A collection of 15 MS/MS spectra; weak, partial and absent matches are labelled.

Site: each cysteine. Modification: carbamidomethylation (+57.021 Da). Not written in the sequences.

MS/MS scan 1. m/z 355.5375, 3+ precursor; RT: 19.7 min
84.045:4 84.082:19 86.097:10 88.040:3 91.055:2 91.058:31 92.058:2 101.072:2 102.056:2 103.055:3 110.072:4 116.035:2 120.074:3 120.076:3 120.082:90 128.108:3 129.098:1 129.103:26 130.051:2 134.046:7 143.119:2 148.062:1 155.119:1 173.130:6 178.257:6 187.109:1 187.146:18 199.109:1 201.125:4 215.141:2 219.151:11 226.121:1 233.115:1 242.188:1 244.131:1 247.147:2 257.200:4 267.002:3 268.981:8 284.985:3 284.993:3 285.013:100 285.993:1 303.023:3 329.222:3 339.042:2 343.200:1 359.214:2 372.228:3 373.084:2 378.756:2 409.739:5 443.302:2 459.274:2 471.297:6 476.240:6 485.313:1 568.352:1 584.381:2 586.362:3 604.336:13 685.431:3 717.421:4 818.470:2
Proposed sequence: FVTLKKDVD
Probability correct: 50%
Also possible: FVTIKKDVD (50%)
Leucine and isoleucine cannot be told apart here.
Fragment ions for the leading candidate:
134.05  y1
233.12  y2
476.24  y4
604.34  y5
717.42  y6
359.21  y6^2
818.47  y7
409.74  y7^2
459.27  y8^2
247.15  b2
116.04  y1-18
219.15  a2
343.20  internal KDV
372.23  internal KKD
471.30  internal KKDV
485.31  internal LKKD
84.08  imm(K-17)
86.10  imm(L/I)
88.04  imm(D)
120.08  imm(F)

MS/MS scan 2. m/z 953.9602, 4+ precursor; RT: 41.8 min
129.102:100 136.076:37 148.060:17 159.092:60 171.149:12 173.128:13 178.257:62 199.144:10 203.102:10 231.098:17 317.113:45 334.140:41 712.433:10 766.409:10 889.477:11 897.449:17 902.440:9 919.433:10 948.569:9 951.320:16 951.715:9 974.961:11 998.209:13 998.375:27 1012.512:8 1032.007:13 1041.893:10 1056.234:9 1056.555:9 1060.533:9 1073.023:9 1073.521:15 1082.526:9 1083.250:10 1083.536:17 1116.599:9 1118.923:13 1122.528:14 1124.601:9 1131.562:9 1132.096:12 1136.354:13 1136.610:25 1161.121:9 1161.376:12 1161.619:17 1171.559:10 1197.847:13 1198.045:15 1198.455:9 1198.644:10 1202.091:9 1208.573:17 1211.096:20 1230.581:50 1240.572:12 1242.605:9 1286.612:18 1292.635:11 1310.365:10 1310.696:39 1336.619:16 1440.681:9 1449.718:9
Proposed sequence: no reliable match

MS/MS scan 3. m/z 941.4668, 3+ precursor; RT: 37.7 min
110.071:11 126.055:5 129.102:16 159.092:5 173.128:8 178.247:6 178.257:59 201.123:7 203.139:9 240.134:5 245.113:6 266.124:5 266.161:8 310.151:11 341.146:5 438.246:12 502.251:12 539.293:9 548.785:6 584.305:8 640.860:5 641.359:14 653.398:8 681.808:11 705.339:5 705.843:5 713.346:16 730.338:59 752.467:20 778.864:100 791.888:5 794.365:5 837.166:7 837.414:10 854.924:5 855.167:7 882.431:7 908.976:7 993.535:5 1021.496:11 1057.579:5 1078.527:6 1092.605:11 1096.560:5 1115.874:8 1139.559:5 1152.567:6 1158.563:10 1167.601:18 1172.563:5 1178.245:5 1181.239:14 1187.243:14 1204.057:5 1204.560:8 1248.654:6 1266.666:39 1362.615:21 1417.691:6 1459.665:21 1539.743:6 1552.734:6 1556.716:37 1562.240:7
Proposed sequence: SSPNEPKAATLAVPPPEDVQPSAQQLE and a sodium ion in place of a proton (+21.982 Da), position not fixed by the fragments
Probability correct: 40%
Also possible: none close
Fragment ions:
794.37  y7
1021.50  y9
1362.62  y12
1459.67  y13
1556.72  y14
882.43  b9
1096.56  b11
548.79  b11^2
1167.60  b12
584.31  b12^2
1266.67  b13
1248.65  b13-18
341.15  internal PNE

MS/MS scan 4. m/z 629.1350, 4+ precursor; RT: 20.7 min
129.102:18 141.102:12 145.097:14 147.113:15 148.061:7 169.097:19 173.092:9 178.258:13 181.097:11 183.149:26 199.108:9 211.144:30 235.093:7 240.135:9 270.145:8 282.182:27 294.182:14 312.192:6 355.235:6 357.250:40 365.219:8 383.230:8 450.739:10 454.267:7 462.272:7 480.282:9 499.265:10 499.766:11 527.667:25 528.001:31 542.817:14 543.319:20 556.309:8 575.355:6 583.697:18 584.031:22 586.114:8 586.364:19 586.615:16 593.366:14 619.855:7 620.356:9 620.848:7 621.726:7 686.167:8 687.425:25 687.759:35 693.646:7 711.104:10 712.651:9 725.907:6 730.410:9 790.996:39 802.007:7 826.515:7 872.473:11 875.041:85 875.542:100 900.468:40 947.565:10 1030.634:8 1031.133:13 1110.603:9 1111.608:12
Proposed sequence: TAPLAPTIPAPAEKTPVKKKAKKAG
Probability correct: 90%
Also possible: none close
Fragment ions:
791.00  y15^2
527.67  y15^3
826.52  y16^2
875.04  y17^2
583.70  y17^3
1030.63  y20^2
687.43  y20^3
711.10  y21^3
586.11  y23^4
173.09  b2
270.15  b3
383.23  b4
454.27  b5
730.41  b15^2
365.22  b4-18
947.57  b19-18^2
145.10  a2
355.24  a4
240.14  internal APA
282.18  internal APL
294.18  internal PTI-18
312.19  internal PTI
480.28  internal PLAPT
593.37  internal PLAPTI
528.00  y15^3 M+1
584.03  y17^3 M+1
586.36  y23^4 M+1
586.62  y23^4 M+2
687.76  y20^3 M+1
875.54  y17^2 M+1
1031.13  y20^2 M+1

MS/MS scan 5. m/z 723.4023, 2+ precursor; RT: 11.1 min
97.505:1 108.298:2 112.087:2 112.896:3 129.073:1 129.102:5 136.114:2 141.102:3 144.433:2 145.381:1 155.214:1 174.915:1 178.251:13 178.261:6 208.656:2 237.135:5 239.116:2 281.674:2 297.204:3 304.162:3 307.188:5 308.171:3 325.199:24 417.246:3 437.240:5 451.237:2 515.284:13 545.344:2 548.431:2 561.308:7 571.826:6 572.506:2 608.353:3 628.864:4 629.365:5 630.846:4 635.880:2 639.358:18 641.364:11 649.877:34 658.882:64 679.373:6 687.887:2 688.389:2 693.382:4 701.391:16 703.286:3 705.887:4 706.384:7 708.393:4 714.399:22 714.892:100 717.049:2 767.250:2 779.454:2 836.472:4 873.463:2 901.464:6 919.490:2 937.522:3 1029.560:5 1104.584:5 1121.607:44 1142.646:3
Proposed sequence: APRPSTGPHKLRE
Probability correct: 99%
Also possible: none close
Fragment ions:
304.16  y2
417.25  y3
545.34  y4
779.45  y6
836.47  y7
937.52  y8
1121.61  y10
561.31  y10^2
639.36  y11^2
687.89  y12^2
325.20  b3
901.46  b9
451.24  b9^2
1029.56  b10
515.28  b10^2
1142.65  b11
571.83  b11^2
649.88  b12^2
1104.58  y10-17
630.85  y11-17^2
679.37  y12-17^2
307.19  b3-18
308.17  b3-17
641.36  b12-17^2
141.10  a2
297.20  a3
714.40  precursor-18^2
714.89  precursor-17^2
112.09  imm(R-17)
688.39  y12^2 M+1

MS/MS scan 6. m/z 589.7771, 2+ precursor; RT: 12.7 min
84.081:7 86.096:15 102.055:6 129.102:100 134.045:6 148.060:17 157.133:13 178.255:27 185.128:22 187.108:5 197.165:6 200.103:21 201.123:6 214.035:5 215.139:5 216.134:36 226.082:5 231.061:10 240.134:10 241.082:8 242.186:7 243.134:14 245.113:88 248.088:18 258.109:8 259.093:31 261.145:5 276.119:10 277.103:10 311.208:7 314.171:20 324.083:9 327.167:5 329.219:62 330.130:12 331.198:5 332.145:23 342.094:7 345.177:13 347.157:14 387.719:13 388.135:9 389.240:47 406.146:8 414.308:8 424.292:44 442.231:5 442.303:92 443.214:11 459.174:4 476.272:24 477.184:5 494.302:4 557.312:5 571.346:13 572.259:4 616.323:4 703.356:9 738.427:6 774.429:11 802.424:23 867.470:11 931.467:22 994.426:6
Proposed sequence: LAM[+15.9949]RQSVEND
Probability correct: 90%
Also possible: none close
Fragment ions:
134.05  y1
248.09  y2
994.43  y8
185.13  b2
616.32  b5
703.36  b6
802.42  b7
931.47  b8
231.06  y2-17
459.17  y4-17
738.43  b7-64
867.47  b8-64
157.13  a2
774.43  a7
86.10  imm(L/I)
102.06  imm(E)

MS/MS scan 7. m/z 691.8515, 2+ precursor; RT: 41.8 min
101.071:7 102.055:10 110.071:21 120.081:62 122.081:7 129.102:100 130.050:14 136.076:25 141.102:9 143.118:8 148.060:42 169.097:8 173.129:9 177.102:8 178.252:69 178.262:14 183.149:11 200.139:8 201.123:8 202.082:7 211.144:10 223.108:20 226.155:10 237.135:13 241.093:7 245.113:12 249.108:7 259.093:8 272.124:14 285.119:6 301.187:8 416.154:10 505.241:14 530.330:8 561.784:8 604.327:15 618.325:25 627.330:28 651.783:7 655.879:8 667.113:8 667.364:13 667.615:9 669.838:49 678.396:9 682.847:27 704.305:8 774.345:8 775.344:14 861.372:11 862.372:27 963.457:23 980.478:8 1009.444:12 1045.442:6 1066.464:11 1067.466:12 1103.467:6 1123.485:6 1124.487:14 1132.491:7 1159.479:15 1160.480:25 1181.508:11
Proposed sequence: TSTIPAMERLIE with a sodium ion in place of a proton (+21.982 Da); the site is not settled
Probability correct: 40%
Also possible: none close
Fragment ions:
148.06  y1
530.33  y4
980.48  y8
505.24  b9^2
561.78  b10^2
618.33  b11^2
130.05  y1-18
963.46  y8-17
272.12  b3-18
682.85  precursor-18^2
102.06  imm(E)

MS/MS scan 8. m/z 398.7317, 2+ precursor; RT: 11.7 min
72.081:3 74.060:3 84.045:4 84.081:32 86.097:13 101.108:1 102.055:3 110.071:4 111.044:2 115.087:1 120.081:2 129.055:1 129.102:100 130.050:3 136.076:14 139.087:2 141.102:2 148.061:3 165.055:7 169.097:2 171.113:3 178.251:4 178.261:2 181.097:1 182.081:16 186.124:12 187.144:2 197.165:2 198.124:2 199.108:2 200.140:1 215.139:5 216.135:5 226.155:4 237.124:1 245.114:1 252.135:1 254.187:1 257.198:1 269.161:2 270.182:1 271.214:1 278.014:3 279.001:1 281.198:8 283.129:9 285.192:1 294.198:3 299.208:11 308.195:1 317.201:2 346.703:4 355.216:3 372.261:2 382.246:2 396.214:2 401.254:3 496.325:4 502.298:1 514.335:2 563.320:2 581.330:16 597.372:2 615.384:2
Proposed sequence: SKGKITY
Probability correct: 99%
Also possible: none close
Fragment ions:
182.08  y1
283.13  y2
396.21  y3
581.33  y5
355.22  y6^2
216.14  b2
401.25  b4
514.34  b5
615.38  b6
308.20  b6^2
563.32  y5-18
346.70  y6-17^2
198.12  b2-18
199.11  b2-17
496.33  b5-18
597.37  b6-18
299.21  internal GKI
74.06  imm(T)
84.08  imm(K-17)
86.10  imm(L/I)
101.11  imm(K)
136.08  imm(Y)

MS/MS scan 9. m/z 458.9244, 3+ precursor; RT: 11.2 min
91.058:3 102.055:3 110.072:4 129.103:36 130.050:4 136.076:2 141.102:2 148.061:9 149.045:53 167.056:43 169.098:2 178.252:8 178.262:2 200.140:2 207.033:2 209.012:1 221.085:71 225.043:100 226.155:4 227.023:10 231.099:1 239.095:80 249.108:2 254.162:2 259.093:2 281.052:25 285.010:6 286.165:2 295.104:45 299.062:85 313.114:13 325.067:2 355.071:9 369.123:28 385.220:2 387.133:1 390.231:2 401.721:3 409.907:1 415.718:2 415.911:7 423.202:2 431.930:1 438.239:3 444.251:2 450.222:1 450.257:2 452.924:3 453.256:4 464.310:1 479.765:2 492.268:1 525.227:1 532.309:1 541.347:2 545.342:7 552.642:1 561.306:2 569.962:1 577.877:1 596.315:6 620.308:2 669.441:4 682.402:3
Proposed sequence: PRPSTGPHKLRE
Probability correct: 90%
Also possible: none close
Fragment ions:
148.06  y1
545.34  y4
682.40  y5
390.23  y6^2
561.31  y10^2
254.16  b2
596.32  b6
415.72  b8^2
479.77  b9^2
130.05  y1-18
452.92  precursor-18^3
102.06  imm(E)
110.07  imm(H)
453.26  precursor-18^3 M+1

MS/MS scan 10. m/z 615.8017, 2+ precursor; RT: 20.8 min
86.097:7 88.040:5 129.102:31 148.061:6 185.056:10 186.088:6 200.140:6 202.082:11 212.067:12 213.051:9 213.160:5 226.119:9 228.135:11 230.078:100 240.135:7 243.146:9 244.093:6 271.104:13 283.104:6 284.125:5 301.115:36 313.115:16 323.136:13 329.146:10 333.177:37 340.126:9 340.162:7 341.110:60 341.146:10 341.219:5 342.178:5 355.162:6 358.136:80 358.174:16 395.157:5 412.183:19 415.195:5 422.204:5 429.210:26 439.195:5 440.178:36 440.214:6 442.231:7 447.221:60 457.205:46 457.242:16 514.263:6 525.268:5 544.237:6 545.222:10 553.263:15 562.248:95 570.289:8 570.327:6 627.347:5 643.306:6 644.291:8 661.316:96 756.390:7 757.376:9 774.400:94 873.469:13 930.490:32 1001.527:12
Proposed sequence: DNAGVIVN[+0.9840]NKGE
Probability correct: 90%
Also possible: DNAGVIVNN[+0.9840]KGE (10%)
The site of the modification is ambiguous.
Fragment ions for the leading candidate:
148.06  y1
333.18  y3
447.22  y4
562.25  y5
661.32  y6
774.40  y7
873.47  y8
930.49  y9
1001.53  y10
230.08  b2
301.12  b3
358.14  b4
457.21  b5
570.29  b6
429.21  y4-18
544.24  y5-18
545.22  y5-17
643.31  y6-18
644.29  y6-17
756.39  y7-18
757.38  y7-17
212.07  b2-18
213.05  b2-17
283.10  b3-18
340.13  b4-18
341.11  b4-17
439.20  b5-18
440.18  b5-17
553.26  b6-17
88.04  a1
202.08  a2
186.09  internal NA
213.16  internal VI
228.14  internal AGV
243.15  internal NK
329.15  internal VN[+0.9840]N
341.22  internal AGVI
342.18  internal NAGV
358.17  internal N[+0.9840]NK
415.20  internal N[+0.9840]NKG
442.23  internal IVN[+0.9840]N
457.24  internal VN[+0.9840]NK
86.10  imm(L/I)

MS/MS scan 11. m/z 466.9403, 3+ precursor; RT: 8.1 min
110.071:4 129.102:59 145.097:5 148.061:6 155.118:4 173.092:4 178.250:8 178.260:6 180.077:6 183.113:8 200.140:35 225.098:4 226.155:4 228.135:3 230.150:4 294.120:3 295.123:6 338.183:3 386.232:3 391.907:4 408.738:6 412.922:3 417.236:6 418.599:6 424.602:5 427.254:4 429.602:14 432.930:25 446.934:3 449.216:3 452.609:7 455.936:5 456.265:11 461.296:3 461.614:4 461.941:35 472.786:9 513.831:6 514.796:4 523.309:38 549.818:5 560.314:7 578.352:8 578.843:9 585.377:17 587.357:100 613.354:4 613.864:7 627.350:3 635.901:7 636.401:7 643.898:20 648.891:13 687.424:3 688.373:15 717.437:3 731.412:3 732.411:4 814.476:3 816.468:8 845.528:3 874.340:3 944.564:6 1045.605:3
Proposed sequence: TAKANVGAGKKPKE
Probability correct: 30%
Also possible: none close
Fragment ions:
148.06  y1
814.48  y8
549.82  y11^2
613.86  y12^2
173.09  b2
145.10  a2

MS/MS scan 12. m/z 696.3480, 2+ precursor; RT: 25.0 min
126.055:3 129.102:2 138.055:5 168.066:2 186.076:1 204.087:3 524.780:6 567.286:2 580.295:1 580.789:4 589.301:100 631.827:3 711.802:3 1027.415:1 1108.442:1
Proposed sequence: unidentified

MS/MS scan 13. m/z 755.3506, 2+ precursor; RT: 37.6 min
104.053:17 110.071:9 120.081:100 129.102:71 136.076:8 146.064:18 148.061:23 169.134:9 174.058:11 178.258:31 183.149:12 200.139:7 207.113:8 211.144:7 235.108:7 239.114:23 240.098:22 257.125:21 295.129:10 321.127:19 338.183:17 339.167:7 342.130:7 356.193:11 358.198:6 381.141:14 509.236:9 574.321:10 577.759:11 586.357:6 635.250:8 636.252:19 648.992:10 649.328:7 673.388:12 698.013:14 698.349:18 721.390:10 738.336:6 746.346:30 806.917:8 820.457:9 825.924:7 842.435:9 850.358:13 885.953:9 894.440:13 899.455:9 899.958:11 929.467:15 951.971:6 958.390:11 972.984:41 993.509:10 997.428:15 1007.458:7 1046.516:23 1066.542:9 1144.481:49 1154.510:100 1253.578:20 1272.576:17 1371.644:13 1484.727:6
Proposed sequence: QQVPVNQVFGQDE with a sodium ion in place of a proton (+21.982 Da); the site is not settled
Probability correct: 40%
Also possible: none close
Fragment ions:
148.06  y1
958.39  y8
1154.51  y10
1253.58  y11
257.13  b2
356.19  b3
239.11  b2-18
240.10  b2-17
338.18  b3-18
339.17  b3-17
649.33  b6-17
746.35  precursor-18^2
120.08  imm(F)

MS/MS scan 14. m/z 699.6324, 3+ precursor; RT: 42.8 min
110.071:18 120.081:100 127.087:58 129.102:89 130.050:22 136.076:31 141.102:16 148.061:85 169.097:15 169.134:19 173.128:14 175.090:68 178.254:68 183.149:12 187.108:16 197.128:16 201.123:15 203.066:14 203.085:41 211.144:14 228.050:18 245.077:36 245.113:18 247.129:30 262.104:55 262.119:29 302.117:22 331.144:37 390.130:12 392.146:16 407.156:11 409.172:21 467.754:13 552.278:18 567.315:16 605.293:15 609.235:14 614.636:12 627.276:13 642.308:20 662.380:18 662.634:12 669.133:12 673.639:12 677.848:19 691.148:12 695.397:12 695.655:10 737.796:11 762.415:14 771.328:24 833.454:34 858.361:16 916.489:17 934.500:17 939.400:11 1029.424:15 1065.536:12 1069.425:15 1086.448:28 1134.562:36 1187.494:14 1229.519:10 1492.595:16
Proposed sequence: none found

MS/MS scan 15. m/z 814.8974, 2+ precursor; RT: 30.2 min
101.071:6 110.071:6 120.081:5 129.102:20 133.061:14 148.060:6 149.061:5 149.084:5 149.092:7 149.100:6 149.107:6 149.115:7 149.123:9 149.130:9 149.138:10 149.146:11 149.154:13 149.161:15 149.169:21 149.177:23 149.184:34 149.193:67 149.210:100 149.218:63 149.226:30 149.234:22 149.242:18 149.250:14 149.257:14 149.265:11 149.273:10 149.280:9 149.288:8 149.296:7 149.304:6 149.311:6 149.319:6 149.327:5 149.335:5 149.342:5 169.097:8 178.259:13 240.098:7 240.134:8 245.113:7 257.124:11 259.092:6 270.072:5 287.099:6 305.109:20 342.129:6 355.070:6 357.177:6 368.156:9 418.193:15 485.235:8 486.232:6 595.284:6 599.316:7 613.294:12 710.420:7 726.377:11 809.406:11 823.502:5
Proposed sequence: IDQQQLTQQQLN[+0.9840]GN
Probability correct: 85%
Also possible: none close
Fragment ions:
133.06  y1
305.11  y3
418.19  y4
357.18  b3
485.24  b4
613.29  b5
726.38  b6
287.10  y3-18
595.28  b5-18
101.07  imm(Q)

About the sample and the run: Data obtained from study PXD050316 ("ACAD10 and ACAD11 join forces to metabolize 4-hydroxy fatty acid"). Source species: Homo sapiens. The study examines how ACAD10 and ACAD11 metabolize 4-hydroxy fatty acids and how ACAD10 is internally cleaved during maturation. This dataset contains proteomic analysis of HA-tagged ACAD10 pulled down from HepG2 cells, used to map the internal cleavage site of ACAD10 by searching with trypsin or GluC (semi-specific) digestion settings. Experimental condition: material: cell lysate affinity pull-down; extract: anti-HA pull-down. The digest was prepared with Glu-C. MS2 spectra: HCD, acquired on Orbitrap Fusion Lumos.